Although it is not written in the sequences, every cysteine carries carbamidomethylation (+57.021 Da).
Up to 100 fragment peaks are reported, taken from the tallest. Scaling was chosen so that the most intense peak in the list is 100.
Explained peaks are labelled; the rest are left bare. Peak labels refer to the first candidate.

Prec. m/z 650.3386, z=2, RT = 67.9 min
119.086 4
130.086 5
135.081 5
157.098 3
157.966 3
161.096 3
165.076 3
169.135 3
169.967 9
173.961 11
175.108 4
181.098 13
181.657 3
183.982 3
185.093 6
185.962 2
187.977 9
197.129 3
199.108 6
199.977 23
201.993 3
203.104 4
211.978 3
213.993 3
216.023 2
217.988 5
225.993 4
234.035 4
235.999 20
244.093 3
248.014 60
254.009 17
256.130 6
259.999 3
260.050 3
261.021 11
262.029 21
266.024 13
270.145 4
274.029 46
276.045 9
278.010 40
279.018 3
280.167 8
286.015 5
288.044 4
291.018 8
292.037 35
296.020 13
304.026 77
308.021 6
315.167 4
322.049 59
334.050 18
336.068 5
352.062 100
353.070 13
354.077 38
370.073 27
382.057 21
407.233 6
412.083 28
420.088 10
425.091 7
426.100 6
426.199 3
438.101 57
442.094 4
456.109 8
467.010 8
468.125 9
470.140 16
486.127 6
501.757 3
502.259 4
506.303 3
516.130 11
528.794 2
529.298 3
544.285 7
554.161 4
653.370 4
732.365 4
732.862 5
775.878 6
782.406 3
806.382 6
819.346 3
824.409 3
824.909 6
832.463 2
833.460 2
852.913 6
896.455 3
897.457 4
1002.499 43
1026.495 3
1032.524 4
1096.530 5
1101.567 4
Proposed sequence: no reliable match

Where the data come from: Taxon: Mycobacterium tuberculosis H37Rv. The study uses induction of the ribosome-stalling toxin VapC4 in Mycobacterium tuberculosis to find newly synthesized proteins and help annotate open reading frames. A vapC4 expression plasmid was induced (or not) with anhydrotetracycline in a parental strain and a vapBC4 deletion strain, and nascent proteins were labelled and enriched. Cultures induced with anhydrotetracycline 36 h, labelled with azidohomoalanine 12 h; newly synthesized proteins captured on alkyne click-chemistry resin, on-column trypsin digestion; label-free LC-MS/MS on Orbitrap Eclipse. The proteins underwent trypsin digestion. The measurements were made on Orbitrap Eclipse.